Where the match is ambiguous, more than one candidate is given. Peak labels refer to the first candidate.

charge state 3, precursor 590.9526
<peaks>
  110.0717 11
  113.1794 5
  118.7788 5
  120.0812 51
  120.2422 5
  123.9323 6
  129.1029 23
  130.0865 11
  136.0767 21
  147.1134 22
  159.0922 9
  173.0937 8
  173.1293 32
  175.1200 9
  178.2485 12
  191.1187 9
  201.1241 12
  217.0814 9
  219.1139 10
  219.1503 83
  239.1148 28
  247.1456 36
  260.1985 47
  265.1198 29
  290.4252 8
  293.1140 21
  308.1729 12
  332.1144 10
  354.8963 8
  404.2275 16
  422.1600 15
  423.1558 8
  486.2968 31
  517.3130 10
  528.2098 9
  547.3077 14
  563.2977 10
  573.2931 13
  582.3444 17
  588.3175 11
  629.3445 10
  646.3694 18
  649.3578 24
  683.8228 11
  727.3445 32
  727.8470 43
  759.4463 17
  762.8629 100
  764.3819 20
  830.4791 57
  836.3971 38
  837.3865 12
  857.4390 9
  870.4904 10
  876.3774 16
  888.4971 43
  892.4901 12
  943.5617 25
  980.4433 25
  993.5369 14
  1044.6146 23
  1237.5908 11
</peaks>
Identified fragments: 120.0812 [imm F]; 129.1029 [y1-H2O]; 130.0865 [y1-NH3]; 136.0767 [imm Y]; 147.1134 [y1]; 191.1187 [internal FA-CO]; 217.0814 [internal SE]; 219.1139 [internal FA]; 219.1503 [a2]; 247.1456 [b2]; 260.1985 [y2]; 486.2968 [y4]; 649.3578 [y5]; 683.8228 [y11^2+]; 727.3445 [y12^2+]; 727.8470 [y12^2+ isotope]; 762.8629 [y13^2+]; 764.3819 [y6]; 836.3971 [y14^2+]; 892.4901 [y7]; 993.5369 [y8]; 1237.5908 [y10]
Proposed sequence: VFASEDETKDYPELK
Posterior probability: 99%
Lower-ranked matches: none in contention
Modifications: none | Error: +0.0 ppm | Cleavages seen: 12 of 14 | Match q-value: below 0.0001 | Species: Caenorhabditis elegans | Residues the ladder does not order: D6-E7, P12-E13

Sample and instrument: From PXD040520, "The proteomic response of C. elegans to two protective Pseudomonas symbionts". The specimen is from Caenorhabditis elegans. Recorded for this sample: material: whole body; genotype: wild type; treatment: Pseudomonas lurida MYb11; time: 12 h post L4 (young adult); medium: peptone-free medium plates. enzyme=trypsin. The fragmentation method was HCD, and the measurements were made on Orbitrap Fusion Lumos.